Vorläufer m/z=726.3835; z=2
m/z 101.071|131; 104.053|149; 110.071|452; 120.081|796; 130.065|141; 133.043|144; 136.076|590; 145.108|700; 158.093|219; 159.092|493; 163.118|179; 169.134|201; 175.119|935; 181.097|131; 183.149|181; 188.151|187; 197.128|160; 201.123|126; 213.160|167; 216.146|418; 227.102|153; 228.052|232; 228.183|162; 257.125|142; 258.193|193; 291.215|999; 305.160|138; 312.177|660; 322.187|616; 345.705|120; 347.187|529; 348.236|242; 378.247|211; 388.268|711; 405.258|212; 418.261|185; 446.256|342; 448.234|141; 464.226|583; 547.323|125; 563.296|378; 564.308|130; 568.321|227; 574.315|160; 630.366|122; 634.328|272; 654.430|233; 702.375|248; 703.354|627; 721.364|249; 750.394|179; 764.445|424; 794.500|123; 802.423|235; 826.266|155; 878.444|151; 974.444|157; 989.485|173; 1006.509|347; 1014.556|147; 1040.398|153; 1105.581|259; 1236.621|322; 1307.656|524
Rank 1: (+144.10)-AMVQQWLEFR, probability 99%
Modified residues: an iTRAQ 4-plex tag on the N-terminus | Formula: C64[13C]3H102N17[15N]O16S | Intensity explained: 41% | Cleavages seen: 8 of 9 | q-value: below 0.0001 | Source protein: Eukaryotic translation elongation factor 1 epsilon-1 (Eef1e1, Q9D1M4) | Protein positions: 69-78 | Protein's organism: Mus musculus | Order not fixed by the main ion series: L7-E8
What each peak is: immonium Q (101.07); immonium M (104.05); immonium F (120.08); whole tag (145.11); y1-17 (158.09); immonium W (159.09); y1 (175.12); a1 (188.15); b1 (216.15); y2-17 (305.16); y2 (322.19); b2 (347.19); a3 (418.26); b3 (446.26); y4 (564.31); b4 (574.32); b5 (702.38); y5 (750.39); y6 (878.44); y7-17 (989.49); y7 (1006.51); y8 (1105.58); y9 (1236.62)

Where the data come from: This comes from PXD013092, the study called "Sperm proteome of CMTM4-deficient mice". Organism: Mus musculus. Experimental condition: material: sperm; itraq mix: Cmtm4 knockout and wild type. Peptides were produced with trypsin as the protease. Instrument used: Q Exactive.